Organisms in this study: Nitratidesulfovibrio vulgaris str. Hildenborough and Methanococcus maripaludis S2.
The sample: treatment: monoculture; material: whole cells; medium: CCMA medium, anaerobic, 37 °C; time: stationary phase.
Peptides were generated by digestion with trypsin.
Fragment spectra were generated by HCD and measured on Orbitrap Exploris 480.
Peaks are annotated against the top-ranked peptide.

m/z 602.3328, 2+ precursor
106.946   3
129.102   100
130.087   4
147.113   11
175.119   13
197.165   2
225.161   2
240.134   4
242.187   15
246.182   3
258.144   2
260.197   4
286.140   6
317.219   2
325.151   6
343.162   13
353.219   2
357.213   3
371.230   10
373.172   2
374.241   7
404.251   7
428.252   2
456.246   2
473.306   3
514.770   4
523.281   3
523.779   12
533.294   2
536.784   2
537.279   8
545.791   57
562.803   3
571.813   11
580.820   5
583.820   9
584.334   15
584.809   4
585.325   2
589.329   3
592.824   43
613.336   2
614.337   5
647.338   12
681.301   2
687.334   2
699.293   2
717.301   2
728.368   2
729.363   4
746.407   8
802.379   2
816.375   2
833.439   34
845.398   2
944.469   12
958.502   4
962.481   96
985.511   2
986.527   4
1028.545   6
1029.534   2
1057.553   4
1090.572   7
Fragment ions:
y1-H2O	129.102
y1-NH3	130.087
y1	147.113
b2-NH3	225.161
b2	242.187
y2	246.182
y5-H2O^2	258.144
y3	317.219
internal VNE-H2O	325.151
internal VNE	343.162
b3-H2O	353.219
b3	371.230
y4	404.251
y5	533.294
y10-H2O^2	536.784
y10-NH3^2	537.279
y10^2	545.791
y6	647.338
y7	746.407
y8	833.439
y9-H2O	944.469
y9	962.481
b10	1057.553
y10	1090.572
Hits: {"IKESVNESAVK": "99%"}
Mods: none
Chemical formula: C51H90N14O19
Error: +0.3 ppm
Share of listed intensity explained: 67%
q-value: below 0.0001
Taxon: Methanococcus maripaludis
Stretches of unproven order: none